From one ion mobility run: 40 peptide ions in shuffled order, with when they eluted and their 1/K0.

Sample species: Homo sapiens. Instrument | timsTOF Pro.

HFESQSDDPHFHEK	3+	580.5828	18.7	0.857
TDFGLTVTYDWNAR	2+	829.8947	75.3	1.067
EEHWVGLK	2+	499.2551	40.2	0.853
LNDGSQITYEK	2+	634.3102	29.8	0.917
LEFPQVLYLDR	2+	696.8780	84.5	1.005
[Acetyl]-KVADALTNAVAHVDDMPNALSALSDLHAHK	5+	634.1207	87.8	0.911
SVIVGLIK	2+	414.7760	53.2	0.772
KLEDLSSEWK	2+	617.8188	42.5	0.927
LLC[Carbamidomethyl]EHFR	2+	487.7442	29.0	0.846
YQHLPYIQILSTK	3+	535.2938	64.6	0.807
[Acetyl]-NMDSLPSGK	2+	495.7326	24.9	0.812
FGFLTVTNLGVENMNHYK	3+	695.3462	78.0	0.947
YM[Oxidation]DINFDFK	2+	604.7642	60.0	0.916
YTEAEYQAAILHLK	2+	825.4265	57.8	1.113
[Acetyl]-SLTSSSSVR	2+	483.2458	33.0	0.860
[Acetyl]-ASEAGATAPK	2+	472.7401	17.3	0.823
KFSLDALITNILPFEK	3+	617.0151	103.5	0.828
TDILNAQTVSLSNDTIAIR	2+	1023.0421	76.2	1.186
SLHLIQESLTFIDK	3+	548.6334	75.5	0.810
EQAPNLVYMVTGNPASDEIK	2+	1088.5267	78.1	1.216
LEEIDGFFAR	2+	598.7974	66.9	0.915
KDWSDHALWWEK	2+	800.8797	53.7	1.032
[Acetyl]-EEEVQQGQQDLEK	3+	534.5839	37.6	0.792
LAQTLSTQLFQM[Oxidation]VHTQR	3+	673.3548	59.4	0.952
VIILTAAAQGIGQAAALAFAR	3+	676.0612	103.8	0.993
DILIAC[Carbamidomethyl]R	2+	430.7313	41.8	0.792
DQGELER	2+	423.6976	13.8	0.770
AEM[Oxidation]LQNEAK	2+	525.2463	14.9	0.843
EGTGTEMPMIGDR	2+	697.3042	47.2	0.962
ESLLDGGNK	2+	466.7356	26.7	0.792
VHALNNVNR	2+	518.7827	13.6	0.835
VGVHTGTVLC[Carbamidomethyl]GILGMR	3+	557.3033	68.1	0.792
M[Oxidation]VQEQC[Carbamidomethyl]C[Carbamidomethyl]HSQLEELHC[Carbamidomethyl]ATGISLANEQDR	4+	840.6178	50.9	1.038
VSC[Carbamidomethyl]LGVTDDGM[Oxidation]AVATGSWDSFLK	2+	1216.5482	83.8	1.299
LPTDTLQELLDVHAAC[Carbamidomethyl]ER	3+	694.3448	80.7	0.947
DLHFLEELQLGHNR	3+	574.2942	68.6	0.863
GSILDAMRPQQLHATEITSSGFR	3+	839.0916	68.6	0.994
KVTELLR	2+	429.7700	24.1	0.800
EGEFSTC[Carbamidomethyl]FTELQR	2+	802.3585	59.3	1.053
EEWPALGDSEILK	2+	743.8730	73.2	1.011